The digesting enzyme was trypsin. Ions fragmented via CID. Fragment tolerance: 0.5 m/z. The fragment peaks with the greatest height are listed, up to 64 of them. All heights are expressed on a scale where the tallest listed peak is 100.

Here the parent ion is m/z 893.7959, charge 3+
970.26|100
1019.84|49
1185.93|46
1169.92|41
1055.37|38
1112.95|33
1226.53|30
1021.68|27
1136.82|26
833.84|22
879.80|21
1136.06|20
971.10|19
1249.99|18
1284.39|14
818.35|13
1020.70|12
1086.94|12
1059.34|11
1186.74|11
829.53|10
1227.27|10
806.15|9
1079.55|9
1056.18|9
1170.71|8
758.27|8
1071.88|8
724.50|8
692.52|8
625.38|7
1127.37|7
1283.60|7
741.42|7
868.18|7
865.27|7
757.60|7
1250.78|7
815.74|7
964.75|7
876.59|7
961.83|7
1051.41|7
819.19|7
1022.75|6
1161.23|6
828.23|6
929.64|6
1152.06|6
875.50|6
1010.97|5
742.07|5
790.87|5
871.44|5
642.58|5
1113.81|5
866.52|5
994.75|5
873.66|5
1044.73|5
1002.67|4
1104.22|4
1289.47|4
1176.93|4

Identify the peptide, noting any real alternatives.
IDLNDAVFGVDVNEHLVHLAVVQY
Confidence: firm

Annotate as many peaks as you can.
692.52: y6
741.42: b7
818.35: y14²⁺
829.53: y7
871.44: b8-NH3
876.59: b16²⁺
970.26: y17²⁺
1019.84: y18²⁺
1044.73: b10
1055.37: y19²⁺
1086.94: b20²⁺
1112.95: y20²⁺
1136.06: b21²⁺
1169.92: y21²⁺
1185.93: b22²⁺
1226.53: y22²⁺
1249.99: b23²⁺

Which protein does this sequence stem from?
Large ribosomal subunit protein uL4 (rplD, A0A1M5ZRQ2, Butyrivibrio fibrisolvens), residues 17 to 40.